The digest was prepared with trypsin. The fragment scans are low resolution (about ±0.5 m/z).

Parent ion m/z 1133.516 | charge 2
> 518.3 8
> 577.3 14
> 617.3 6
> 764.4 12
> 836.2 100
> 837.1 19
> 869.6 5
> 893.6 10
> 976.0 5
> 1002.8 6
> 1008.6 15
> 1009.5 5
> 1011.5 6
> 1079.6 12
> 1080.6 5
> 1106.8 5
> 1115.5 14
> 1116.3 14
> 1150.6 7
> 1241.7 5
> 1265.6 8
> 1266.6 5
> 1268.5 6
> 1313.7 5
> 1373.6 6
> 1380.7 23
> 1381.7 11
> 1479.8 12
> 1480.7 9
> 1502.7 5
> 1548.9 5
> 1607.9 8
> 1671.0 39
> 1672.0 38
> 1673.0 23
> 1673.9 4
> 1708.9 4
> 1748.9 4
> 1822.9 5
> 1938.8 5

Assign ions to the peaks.
518.3 = y4; 617.3 = y5 +V; 764.4 = y6 +F; 893.6 = y7 +E; 1008.6 = y8 +D; 1079.6 = y9 +A; 1150.6 = y10 +A; 1265.6 = y11 +D; 1380.7 = y12 +D; 1479.8 = y13 +V; 1607.9 = y14 +Q; 1708.9 = y15 +T; 1822.9 = y16 +N; 976.0 = y17^2 +Q; 1011.5 = y18^2 +A; 1373.6 = b13; 1502.7 = b14 +E; 1748.9 = b16 +FV; 1002.8 = y18-18^2; 869.6 = b8-17; 1241.7 = b12-17; 1009.5 = y8+i; 1080.6 = y9+i; 1266.6 = y11+i; 1381.7 = y12+i; 1480.7 = y13+i

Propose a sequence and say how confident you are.
MIAQNTQVDDAADEFVDEVR
Chance of being right: 99%

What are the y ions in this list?
y4, y5, y6, y7, y8, y9, y10, y11, y12, y13, y14, y15, y16, y17 and y18.

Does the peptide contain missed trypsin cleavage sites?
None.

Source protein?
Glycerol-3-phosphate dehydrogenase [NAD(+)] (CHLRE_10g421700v5, A0A2K3D977), residues 338 to 357.